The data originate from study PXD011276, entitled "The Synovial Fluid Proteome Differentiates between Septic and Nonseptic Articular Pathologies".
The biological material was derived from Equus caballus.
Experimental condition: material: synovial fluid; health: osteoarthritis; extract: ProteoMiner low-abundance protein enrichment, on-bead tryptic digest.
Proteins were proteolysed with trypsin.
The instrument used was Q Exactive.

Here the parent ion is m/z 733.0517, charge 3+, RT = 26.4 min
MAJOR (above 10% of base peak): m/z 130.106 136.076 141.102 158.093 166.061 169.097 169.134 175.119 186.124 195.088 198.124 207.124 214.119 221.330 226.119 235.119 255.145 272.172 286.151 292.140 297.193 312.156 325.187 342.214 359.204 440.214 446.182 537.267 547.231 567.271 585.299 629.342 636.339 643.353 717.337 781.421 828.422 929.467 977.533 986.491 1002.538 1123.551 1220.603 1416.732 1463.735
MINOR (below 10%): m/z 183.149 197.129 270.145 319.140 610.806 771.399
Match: [+57.0215]-VGKPQVDPVPHGTGSVPESPR
Reliability: more likely than not
Peaks accounted for: 158.093 = y1-17; 169.134 = int. PV-28; 175.119 = y1; 186.124 = a2; 195.088 = int. HG; 197.129 = int. PV; 198.124 = int. PQ-28; 207.124 = int. PH-28; 214.119 = b2; 226.119 = int. PQ; 235.119 = int. PH; 255.145 = y2-17; 272.172 = y2; 292.140 = int. PHG; 312.156 = int. VDP; 325.187 = b3-17; 342.214 = b3; 359.204 = y3; 440.214 = int. PQVD; 537.267 = int. PQVDP; 585.299 = y5; 610.806 = y12^2+; 636.339 = int. PQVDPV; 771.399 = y7; 781.421 = b7; 828.422 = y8; 929.467 = y9; 986.491 = y10; 1123.551 = y11; 1220.603 = y12; 1416.732 = y14